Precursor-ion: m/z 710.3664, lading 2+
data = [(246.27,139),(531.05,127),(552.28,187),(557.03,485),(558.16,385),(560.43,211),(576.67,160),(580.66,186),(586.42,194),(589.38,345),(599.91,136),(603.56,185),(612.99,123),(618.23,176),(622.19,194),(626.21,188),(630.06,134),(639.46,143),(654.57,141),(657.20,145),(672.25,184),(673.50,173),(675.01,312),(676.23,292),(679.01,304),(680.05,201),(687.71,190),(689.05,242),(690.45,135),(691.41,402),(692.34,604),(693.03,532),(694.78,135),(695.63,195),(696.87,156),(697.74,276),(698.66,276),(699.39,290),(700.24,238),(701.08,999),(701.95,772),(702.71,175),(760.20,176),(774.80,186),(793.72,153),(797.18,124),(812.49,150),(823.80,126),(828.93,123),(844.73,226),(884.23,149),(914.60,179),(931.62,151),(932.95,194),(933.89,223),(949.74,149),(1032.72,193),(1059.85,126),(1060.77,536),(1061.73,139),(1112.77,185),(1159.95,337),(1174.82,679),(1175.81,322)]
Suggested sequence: FIVSEFHAQDVK
ID confidence: 98%
Also possible: nothing close
Modifications: none
Molecular formula: C66H98N16O19
Monoisotopic mass: 1418.7194 Da
Explained intensity: 28%
Neutral mass: 1418.718 Da
Matched peaks:
246.27 y2
560.43 y5
576.67 b5
580.66 y10++
697.74 y6
701.08 precursor-H2O++
844.73 y7
931.62 b8
1059.85 b9
1060.77 y9
1061.73 y9 isotope
1159.95 y10
1174.82 b10
1175.81 b10 isotope

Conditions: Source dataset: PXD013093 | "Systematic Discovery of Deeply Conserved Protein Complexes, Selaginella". Organism(s): Selaginella moellendorffii. Conditions of this sample: run type: fraction series; material: green tissue; extract: native protein extract, size exclusion chromatography; fraction: SEC fraction 03. The protein sample was treated with trypsin for digestion. Instrument: Orbitrap Fusion Lumos. Low-resolution MS/MS; allow 0.5 m/z on fragment masses.